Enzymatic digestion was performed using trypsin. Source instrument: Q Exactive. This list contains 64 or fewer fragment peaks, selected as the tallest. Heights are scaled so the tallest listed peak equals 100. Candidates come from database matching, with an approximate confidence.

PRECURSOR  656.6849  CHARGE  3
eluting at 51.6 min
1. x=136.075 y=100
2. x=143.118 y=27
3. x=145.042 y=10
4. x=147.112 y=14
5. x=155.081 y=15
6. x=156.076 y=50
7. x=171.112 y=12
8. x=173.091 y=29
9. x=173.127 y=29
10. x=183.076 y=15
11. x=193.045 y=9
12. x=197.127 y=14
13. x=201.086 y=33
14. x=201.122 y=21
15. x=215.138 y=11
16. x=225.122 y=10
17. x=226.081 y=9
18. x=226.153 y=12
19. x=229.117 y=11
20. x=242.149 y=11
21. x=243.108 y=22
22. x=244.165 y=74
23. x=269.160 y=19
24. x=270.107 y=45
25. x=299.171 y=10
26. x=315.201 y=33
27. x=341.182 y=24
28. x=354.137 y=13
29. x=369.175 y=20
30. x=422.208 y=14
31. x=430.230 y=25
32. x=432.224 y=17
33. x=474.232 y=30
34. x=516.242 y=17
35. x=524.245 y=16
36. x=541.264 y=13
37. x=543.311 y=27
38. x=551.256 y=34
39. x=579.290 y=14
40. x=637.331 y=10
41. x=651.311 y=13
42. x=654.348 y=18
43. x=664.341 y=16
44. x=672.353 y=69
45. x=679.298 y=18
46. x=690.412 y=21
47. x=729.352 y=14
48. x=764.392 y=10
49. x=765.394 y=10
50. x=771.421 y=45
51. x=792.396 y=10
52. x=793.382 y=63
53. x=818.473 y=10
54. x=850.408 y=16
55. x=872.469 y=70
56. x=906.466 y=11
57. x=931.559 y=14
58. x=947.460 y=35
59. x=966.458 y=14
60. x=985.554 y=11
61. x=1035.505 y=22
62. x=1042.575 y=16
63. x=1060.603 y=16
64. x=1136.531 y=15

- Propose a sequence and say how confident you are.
    GLQNQIANSGLTVELDAPK (prob. 99%)

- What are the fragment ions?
  147.11 is y(1) +K | 244.17 is y(2) +P | 315.20 is y(3) +A | 430.23 is y(4) +D | 543.31 is y(5) +L | 672.35 is y(6) +E | 771.42 is y(7) +V | 872.47 is y(8) +T | 985.55 is y(9) +L | 1042.58 is y(10) +G | 171.11 is b(2) +GL | 299.17 is b(3) +Q | 654.35 is b(6) +NQI | 226.15 is y(2)-H2O | 524.25 is b(5)-NH3 | 637.33 is b(6)-NH3 | 966.46 is b(10)-NH3 | 143.12 is a(2)
Looks chimeric with: HGVQELEIELQSQLSKK [z=3] - 551.26 is b(5) | 664.34 is b(6) | 690.41 is y(6) | 793.38 is b(7) | 818.47 is y(7) | 906.47 is b(8) | 931.56 is y(8) | 1035.51 is b(9) | 1060.60 is y(9)